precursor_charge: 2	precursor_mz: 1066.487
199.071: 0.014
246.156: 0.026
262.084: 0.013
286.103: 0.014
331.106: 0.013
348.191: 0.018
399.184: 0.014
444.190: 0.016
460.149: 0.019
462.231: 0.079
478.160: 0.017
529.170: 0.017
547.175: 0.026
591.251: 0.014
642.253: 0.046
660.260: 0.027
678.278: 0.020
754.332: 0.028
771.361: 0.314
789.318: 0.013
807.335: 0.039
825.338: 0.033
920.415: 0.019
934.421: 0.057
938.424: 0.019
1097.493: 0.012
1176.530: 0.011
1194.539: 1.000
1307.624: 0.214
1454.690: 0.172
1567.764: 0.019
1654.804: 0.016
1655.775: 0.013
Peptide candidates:
1. SCASESLFLPYYPPDSEAR (confident, 99%)
Molecular formula: C95H138N22O32S
From protein: Serine/threonine-protein kinase/endoribonuclease IRE2 (ERN2, Q76MJ5)
Protein positions: 899-917
Precursor neutral mass: 2130.959 Da
Explained peaks: y(2) = 246.156; b(3) = 262.084; b(4)-H2O = 331.106; int. SLF = 348.191; b(5)-H2O = 460.149; y(4) = 462.231; b(5) = 478.160; b(6)-H2O = 547.175; b(7)-H2O = 660.260; b(7) = 678.278; y(7)-NH3 = 754.332; y(7) = 771.361; b(8)-H2O = 807.335; b(8) = 825.338; b(9)-H2O = 920.415; y(8) = 934.421; b(9) = 938.424; y(9) = 1097.493; y(10)-H2O = 1176.530; y(10) = 1194.539; y(11) = 1307.624; y(12) = 1454.690; y(13) = 1567.764; y(14) = 1654.804

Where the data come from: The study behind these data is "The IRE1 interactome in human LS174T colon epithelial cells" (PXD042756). The sample originates from Homo sapiens. Sample details: strain: LS174T; material: colon epithelial cell line. The digestion used trypsin. Analysis was carried out on Q Exactive. Fragment m/z values are singly charged equivalents where a charge could be assigned, and as recorded otherwise.